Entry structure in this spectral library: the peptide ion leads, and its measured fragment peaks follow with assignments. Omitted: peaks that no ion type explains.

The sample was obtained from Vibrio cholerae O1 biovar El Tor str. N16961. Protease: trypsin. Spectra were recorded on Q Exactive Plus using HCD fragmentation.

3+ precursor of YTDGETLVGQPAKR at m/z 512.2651
102.055 (int. 9) = immonium E
136.075 (int. 100) = immonium Y
175.118 (int. 21) = y1
237.122 (int. 24) = a2
265.117 (int. 8) = b2
285.154 (int. 11) = int(VGQ)
403.145 (int. 8) = int(TDGE)
471.302 (int. 37) = y4
635.837 (int. 9) = y12²⁺
656.381 (int. 71) = y6
755.449 (int. 42) = y7
868.535 (int. 17) = y8
969.578 (int. 12) = y9
Conf.: almost certain

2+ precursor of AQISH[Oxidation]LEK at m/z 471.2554
101.071 (int. 1) = immonium Q
102.055 (int. 3) = immonium E
110.071 (int. 16) = immonium H
129.102 (int. 16) = y1-H2O
130.086 (int. 6) = y1-NH3
147.112 (int. 8) = y1
172.107 (int. 6) = a2
183.076 (int. 39) = b2-NH3
200.102 (int. 63) = b2
201.122 (int. 2) = int(IS)
223.081 (int. 3) = int(SH[Oxidation]-H2O)
225.122 (int. 2) = int(LE-H2O)
241.093 (int. 1) = int(SH[Oxidation])
243.133 (int. 2) = int(LE)
258.143 (int. 3) = y2-H2O
276.154 (int. 4) = y2
336.166 (int. 3) = int(ISH[Oxidation]-H2O)
354.176 (int. 7) = int(ISH[Oxidation])
389.237 (int. 6) = y3
426.731 (int. 8) = y7-H2O²⁺
467.259 (int. 9) = int(ISH[Oxidation]L)
483.215 (int. 5) = int(SH[Oxidation]LE)
525.262 (int. 6) = y4-NH3
542.293 (int. 5) = y4
611.309 (int. 5) = y5-H2O
629.322 (int. 56) = y5
724.399 (int. 8) = y6-H2O
725.387 (int. 3) = y6-NH3
742.406 (int. 100) = y6
853.438 (int. 13) = y7-NH3
Conf.: highly likely